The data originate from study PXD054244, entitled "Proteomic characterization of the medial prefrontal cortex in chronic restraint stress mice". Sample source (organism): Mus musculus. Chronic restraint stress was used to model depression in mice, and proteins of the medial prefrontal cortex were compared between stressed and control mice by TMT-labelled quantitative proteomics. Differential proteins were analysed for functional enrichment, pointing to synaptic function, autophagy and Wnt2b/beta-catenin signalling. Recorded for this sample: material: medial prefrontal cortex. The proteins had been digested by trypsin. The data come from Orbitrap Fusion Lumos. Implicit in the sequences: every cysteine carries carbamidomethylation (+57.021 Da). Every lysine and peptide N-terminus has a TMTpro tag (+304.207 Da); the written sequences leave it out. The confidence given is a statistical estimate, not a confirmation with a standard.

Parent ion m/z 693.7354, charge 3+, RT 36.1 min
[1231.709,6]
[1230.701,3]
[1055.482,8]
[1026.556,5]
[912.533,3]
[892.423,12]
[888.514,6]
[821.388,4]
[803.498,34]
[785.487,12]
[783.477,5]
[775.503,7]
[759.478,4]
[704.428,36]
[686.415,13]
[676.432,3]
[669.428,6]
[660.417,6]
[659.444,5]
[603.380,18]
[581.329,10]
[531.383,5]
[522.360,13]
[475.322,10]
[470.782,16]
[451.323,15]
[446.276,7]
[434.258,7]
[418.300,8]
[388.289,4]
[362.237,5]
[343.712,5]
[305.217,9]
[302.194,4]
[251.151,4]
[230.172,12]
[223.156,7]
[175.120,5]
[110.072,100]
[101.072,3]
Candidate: GLQTVHINENFAK
ID confidence: 99%
Elemental formula: C81[13C]14H153N21[15N]4O26
Calculated mass: 2078.1770 Da
Explained intensity: 72%
Backbone bonds with an ion: 11 of 12
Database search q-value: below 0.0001
Source protein: SNW domain-containing protein 1 (Snw1, Q9CSN1)
Position in protein: 274-286
Identified fragments:
- y1, 451.323
- y2, 522.360
- y3, 669.428
- y4, 783.477
- y6, 1026.556
- b1, 362.237
- b2, 475.322
- b3, 603.380
- b4, 704.428
- b5, 803.498
- b6++, 470.782
- b4-H2O, 686.415
- b5-H2O, 785.487
- a4, 676.432
- a5, 775.503
- int HI-CO, 223.156
- int HI, 251.151
- imm(Q), 101.072
- imm(H), 110.072
- cleaved tag, 305.217